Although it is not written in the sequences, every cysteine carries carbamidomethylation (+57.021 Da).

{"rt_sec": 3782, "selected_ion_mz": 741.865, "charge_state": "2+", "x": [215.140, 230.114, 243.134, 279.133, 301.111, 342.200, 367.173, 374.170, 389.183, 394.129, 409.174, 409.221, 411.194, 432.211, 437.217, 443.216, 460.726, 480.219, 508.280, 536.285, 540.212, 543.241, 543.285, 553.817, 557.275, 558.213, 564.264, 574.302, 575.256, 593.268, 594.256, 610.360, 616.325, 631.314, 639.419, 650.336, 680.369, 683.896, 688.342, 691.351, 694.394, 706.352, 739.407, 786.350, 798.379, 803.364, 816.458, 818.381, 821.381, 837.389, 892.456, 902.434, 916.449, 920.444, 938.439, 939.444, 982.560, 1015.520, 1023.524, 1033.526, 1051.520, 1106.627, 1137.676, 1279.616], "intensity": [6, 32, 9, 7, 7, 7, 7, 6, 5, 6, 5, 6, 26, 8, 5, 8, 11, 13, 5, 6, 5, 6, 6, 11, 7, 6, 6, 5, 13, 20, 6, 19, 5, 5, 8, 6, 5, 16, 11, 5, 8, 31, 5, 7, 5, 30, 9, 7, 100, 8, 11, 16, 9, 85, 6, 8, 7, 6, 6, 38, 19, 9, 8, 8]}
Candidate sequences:
* GELHVWDTLLDAN, 0.99
Chemical formula: C66H99N17O22 | Calculated monoisotopic mass: 1481.7151 Da | Intensity explained: 15% | Backbone bonds with an ion: 6 of 12 | Specificity: one end was not made by the enzyme
Peak identities: 301.11: y3-18, 409.22: a4, 432.21: y4, 437.22: b4, 536.29: b5, 631.31: b11-18^2, 837.39: b7, 938.44: b8, 1023.52: a9, 1033.53: b9-18, 1051.52: b9, 1279.62: b11

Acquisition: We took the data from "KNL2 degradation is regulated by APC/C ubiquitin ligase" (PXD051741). Taxonomy: Arabidopsis thaliana. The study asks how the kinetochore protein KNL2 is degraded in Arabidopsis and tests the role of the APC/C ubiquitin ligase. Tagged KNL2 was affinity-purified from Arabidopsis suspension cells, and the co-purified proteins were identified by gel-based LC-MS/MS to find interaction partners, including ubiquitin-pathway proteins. Sample details: extract: IgG bead affinity purification, in-gel tryptic digest. The enzyme used for digestion was trypsin. MS instrument: maXis.